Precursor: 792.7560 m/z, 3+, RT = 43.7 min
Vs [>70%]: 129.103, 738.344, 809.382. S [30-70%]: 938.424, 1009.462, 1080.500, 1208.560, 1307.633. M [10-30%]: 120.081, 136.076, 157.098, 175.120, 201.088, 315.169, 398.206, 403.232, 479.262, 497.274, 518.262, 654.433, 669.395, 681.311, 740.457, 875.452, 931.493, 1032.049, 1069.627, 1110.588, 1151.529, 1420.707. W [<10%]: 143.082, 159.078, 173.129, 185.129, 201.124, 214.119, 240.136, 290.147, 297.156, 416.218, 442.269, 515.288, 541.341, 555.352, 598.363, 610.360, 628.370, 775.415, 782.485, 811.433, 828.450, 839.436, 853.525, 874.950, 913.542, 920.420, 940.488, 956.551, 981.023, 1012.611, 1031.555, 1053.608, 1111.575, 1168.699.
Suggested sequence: GVGTTVLAEKIVGAAAEAGYDLDR
Confidence in the match: 99%
Also possible: none
Elemental formula: C103H170N28O36
Monoisotopic mass: 2375.2333 Da
Error: +5.4 ppm
Bond coverage: 21 of 23
Organism: Nitratidesulfovibrio vulgaris
Measured neutral mass: 2375.246 Da
Peak identities: 129.103 a2, 136.076 Imm-Y, 143.082 internal AA, 157.098 b2, 159.078 internal GT, 173.129 internal TV-CO, 175.120 y1, 185.129 internal LA, 201.088 internal AE, 201.124 internal TV, 214.119 b3, 290.147 y2, 297.156 b4-H2O, 315.169 b4, 398.206 b5-H2O, 403.232 y3, 416.218 b5, 442.269 internal LAEK, 497.274 b6-H2O, 515.288 b6, 518.262 y4, 610.360 b7-H2O, 628.370 b7, 738.344 y6, 809.382 y7, 828.450 b9, 839.436 y16 2+, 874.950 y17 2+, 875.452 y17 2+ isotope, 920.420 y8-H2O, 931.493 y18 2+, 938.424 y8, 956.551 b10, 981.023 y19 2+, 1009.462 y9, 1031.555 y20 2+, 1032.049 y20 2+ isotope, 1069.627 b11, 1080.500 y10, 1110.588 y22 2+, 1151.529 y11, 1168.699 b12, 1208.560 y12, 1307.633 y13, 1420.707 y14

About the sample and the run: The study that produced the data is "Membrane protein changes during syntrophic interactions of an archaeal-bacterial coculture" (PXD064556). Species in the dataset: Nitratidesulfovibrio vulgaris str. Hildenborough and Methanococcus maripaludis S2. Sample details: material: whole cells; medium: CCMA medium, anaerobic, 37 °C; time: stationary phase. Proteolysis: trypsin. Fragmentation: HCD; instrument: Orbitrap Exploris 480.